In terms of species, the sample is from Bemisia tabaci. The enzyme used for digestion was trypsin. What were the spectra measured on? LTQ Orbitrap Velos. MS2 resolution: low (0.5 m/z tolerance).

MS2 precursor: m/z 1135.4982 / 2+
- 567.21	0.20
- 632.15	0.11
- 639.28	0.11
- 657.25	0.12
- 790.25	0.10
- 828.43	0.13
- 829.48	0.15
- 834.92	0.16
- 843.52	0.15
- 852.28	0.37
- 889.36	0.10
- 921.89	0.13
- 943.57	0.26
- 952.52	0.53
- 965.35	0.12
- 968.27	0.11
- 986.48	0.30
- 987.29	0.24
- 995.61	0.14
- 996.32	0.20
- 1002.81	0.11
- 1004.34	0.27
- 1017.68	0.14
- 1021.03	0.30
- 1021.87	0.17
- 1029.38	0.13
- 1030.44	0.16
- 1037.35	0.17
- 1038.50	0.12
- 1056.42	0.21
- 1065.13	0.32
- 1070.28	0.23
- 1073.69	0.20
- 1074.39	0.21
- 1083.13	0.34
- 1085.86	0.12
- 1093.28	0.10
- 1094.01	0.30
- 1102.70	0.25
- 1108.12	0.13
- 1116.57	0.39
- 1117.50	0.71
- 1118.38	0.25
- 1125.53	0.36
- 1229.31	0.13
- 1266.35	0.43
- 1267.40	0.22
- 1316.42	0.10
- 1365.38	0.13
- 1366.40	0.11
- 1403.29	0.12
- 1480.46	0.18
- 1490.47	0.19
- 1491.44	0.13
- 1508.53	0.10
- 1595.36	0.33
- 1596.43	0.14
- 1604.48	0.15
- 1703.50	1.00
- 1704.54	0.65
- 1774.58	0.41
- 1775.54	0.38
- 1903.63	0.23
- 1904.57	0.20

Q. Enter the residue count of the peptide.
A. 23 amino acid residues.

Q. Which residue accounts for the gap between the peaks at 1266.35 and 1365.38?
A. The difference is 99.03, which corresponds to valine (V), residue mass 99.07.

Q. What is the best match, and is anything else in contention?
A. SAAASSSIDDVNDKENVAESSSS
Match confidence: 0.99

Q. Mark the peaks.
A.
y6: 567.21
b8-H2O: 657.25
b9: 790.25
b17(2+): 852.28
b19(2+): 952.52
b11: 1004.34
y20(2+): 1021.03
y10: 1037.35
y10 isotope: 1038.50
y21(2+): 1056.42
b22(2+) or y22-H2O(2+): 1083.13
y12: 1266.35
y12 isotope: 1267.40
y13: 1365.38
y13 isotope: 1366.40
y14: 1480.46
b15: 1490.47
b15 isotope: 1491.44
y15: 1595.36
y15 isotope: 1596.43
b16: 1604.48
b17: 1703.50
b17 isotope: 1704.54
b18: 1774.58
b18 isotope: 1775.54
b19: 1903.63
b19 isotope: 1904.57